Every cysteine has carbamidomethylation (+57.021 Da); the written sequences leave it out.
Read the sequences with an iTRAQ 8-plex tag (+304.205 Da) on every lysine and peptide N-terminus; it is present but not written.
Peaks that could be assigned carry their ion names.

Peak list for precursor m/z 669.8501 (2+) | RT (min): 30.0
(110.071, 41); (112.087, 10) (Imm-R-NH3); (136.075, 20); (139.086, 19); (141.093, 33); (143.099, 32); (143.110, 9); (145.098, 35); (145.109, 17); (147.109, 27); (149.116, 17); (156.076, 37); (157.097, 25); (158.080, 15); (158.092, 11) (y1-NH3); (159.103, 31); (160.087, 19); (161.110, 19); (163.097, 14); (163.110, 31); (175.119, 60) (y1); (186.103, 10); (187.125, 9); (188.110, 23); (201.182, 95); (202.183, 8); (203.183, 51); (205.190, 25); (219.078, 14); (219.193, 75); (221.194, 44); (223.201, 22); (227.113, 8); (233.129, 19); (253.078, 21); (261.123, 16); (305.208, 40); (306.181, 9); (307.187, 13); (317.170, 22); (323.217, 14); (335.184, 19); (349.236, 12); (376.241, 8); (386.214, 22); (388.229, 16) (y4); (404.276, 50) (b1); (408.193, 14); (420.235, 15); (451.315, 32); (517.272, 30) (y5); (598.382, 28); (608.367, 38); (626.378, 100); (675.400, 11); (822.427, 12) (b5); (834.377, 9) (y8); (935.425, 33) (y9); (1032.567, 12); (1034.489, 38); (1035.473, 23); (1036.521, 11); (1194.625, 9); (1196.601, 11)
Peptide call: VTAMDEGVGR (favoured)

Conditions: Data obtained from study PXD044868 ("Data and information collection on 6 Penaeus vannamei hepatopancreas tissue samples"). Species: Penaeus vannamei. Digest: trypsin. Data were collected on Q Exactive HF.